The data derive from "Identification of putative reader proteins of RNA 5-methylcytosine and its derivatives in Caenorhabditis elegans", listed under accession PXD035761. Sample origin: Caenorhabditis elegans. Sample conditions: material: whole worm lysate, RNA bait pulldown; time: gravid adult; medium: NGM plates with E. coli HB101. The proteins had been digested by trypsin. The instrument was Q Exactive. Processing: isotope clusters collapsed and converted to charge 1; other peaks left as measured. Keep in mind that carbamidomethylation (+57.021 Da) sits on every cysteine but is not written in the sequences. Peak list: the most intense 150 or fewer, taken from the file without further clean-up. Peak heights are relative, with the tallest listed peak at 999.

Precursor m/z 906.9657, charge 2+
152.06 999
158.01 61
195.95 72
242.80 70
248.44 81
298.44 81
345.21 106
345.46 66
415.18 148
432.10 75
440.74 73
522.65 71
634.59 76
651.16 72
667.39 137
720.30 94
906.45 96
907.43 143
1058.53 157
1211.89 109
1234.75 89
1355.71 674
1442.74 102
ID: ELQSPSIYNNPNAPIR
Est. probability: 90%
PTMs: none
Calculated mass: 1811.9166 Da
Mass error: +0.1 ppm
Share of listed intensity explained: 29%
Cleavages seen: 4 of 15
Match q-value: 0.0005
Organism: Caenorhabditis elegans
Observed mass: 1811.917 Da
Labelled peaks:
667.39: y6+
1058.53: y9+
1355.71: y12+
1442.74: y13+